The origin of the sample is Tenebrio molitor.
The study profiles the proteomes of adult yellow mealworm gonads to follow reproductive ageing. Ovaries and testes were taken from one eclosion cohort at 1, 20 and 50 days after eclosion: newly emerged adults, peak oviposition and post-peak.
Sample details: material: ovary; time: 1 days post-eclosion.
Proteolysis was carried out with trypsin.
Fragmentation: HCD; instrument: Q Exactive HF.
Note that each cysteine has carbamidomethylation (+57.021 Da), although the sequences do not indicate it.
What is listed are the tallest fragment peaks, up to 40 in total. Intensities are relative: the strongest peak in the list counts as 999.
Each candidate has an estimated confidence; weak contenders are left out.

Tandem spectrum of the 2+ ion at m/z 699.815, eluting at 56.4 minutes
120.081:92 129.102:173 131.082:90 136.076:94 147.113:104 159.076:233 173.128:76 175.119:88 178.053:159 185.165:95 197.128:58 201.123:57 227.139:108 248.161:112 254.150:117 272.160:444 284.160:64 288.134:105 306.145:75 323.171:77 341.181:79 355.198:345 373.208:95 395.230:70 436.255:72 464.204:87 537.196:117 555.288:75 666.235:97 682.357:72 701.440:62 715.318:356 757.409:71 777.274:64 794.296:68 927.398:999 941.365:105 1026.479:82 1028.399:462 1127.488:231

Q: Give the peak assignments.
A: 120.081: imm(F), 129.102: y1-H2O, 131.082: a2, 147.113: y1, 159.076: b2, 254.150: b3-H2O, 272.160: b3, 537.196: y4, 666.235: y5, 777.274: y6-NH3, 794.296: y6, 941.365: y7, 1028.399: y8

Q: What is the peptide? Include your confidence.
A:
  SALVSFQECDDK (99%)
Probable second peptide in the scan: ASITVPDCPGPER (2+), giving 175.119: y1, 373.208: b4, 555.288: y5, 715.318: y6, 927.398: y8